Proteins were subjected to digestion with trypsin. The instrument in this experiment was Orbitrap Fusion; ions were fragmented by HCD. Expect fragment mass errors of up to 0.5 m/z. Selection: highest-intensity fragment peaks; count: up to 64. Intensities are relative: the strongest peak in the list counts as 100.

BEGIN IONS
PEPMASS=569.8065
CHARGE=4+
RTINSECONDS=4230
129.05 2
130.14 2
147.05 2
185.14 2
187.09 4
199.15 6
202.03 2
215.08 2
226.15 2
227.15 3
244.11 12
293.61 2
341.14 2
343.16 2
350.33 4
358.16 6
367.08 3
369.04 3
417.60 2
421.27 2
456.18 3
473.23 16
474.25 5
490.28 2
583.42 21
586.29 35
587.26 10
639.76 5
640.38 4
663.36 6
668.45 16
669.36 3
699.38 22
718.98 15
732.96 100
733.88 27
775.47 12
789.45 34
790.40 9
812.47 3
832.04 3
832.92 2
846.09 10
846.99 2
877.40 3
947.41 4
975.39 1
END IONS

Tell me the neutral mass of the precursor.
Computed: 2275.197 Da. Method: (m/z − 1.00728) × 4.

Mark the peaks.
147.05 [y1], 244.11 [y2], 473.23 [y4], 586.29 [y5], 293.61 [y5 2+], 699.38 [y6], 350.33 [y6 2+], 583.42 [b9 2+], 639.76 [b10 2+], 668.45 [b11 2+], 732.96 [b12 2+], 789.45 [b13 2+], 846.09 [b14 2+], 227.15 [y2-NH3], 341.14 [y3-NH3], 456.18 [y4-NH3], 474.25 [y4 isotope], 587.26 [y5 isotope]

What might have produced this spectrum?
AFRDYLRQDIGEILIDNPK
Match confidence: secure

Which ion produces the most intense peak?
The ion b12 2+ accounts for m/z 732.96: the first 12 residues (AFRDYLRQDIGE), charge 2+.

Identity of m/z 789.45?
For m/z 789.45, the assignment is b13 2+: the first 13 residues (AFRDYLRQDIGEI), charge 2+.

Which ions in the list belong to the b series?
b9, b10, b11, b12, b13 and b14.

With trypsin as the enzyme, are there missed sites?
Count: 2. Location: after R3 and R7.